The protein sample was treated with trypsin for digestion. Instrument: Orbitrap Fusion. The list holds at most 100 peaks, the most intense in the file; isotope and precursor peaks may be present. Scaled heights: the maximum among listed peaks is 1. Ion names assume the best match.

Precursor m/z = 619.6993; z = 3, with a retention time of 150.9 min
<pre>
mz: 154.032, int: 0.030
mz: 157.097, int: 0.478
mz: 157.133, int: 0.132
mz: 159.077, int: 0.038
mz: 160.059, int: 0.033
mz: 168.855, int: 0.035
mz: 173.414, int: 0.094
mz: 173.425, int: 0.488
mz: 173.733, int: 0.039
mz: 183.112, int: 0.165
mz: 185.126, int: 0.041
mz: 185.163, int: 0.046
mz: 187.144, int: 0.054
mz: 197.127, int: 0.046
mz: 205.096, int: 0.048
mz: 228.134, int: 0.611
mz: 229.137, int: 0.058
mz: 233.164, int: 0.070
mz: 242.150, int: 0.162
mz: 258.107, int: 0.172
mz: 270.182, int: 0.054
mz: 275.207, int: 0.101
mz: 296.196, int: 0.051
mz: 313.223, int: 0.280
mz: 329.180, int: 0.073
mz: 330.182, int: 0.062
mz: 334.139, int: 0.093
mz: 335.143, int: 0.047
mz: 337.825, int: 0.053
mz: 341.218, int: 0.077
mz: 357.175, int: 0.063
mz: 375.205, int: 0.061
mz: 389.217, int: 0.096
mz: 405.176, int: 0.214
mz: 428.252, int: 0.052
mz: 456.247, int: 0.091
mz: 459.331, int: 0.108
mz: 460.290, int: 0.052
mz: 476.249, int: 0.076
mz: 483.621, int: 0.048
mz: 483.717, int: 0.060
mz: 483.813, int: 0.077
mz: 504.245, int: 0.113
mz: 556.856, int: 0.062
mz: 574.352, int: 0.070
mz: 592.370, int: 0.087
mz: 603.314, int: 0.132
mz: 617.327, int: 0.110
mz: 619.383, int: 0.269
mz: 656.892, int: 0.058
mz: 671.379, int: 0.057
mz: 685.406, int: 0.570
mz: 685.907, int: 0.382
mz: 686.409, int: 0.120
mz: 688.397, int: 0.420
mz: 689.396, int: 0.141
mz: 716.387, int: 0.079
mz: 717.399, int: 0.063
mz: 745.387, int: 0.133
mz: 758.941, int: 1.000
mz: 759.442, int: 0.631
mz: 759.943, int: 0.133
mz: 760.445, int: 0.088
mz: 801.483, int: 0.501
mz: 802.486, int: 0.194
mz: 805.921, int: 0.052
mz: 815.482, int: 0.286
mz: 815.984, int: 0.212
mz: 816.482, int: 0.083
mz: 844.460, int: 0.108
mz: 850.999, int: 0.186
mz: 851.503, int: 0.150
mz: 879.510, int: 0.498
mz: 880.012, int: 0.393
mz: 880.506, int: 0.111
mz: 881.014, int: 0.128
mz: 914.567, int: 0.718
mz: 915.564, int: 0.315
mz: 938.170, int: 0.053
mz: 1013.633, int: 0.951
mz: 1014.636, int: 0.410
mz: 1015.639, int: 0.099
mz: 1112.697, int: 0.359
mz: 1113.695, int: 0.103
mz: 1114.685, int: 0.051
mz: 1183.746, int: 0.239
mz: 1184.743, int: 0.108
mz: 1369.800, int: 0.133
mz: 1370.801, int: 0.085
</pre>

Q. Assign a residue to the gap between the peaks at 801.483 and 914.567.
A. The spacing of 113.084 matches leucine or isoleucine (L/I), whose residue mass is 113.084.

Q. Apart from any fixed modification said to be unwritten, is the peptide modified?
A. None to report.

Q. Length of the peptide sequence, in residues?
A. Residue count: 18.

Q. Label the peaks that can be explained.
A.
y2 +KK	275.207
y4 +AL	459.331
y5 +D	574.352
y6 +N	688.397
y7 +L	801.483
y8 +I	914.567
y9 +V	1013.633
y10 +V	1112.697
y10^2+	556.856
y11 +A	1183.746
y11^2+	592.370
y12^2+ +E	656.892
y13 +G	1369.800
y13^2+	685.406
y14^2+ +F	758.941
y15^2+ +L	815.482
y16^2+ +A	850.999
y17^2+ +G	879.510
b2 +VG	157.097
b3 +A	228.134
b4 +L	341.218
b8	745.387
b9 +V	844.460
y6-17	671.379
a4	313.223
FG internal	205.096
GAL internal	242.150
GEA internal	258.107
AVV internal	270.182
FGE internal	334.139
GEAV internal	357.175
GALF internal	389.217
FGEA internal	405.176
DALK internal	428.252
ILND internal	456.247
b3 M+1	229.137
FGE internal M+1	335.143
y13^2+ M+1	685.907
y13^2+ M+2	686.409
y6 M+1	689.396
y14^2+ M+1	759.442
y14^2+ M+2	759.943
y14^2+ M+3	760.445
y7 M+1	802.486
y15^2+ M+1	815.984
y15^2+ M+2	816.482
y16^2+ M+1	851.503
y17^2+ M+1	880.012
y8 M+1	915.564
y9 M+1	1014.636
y9 M+2	1015.639
y10 M+1	1113.695
y11 M+1	1184.743
y13 M+1	1370.801

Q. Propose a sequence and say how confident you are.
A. VGALFGEAVVILNDALKK, confident, 99%

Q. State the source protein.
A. Beta-eliminating lyase (CLOSTASPAR_04314, C0D4W8, [Clostridium] asparagiforme), residues 207 to 224.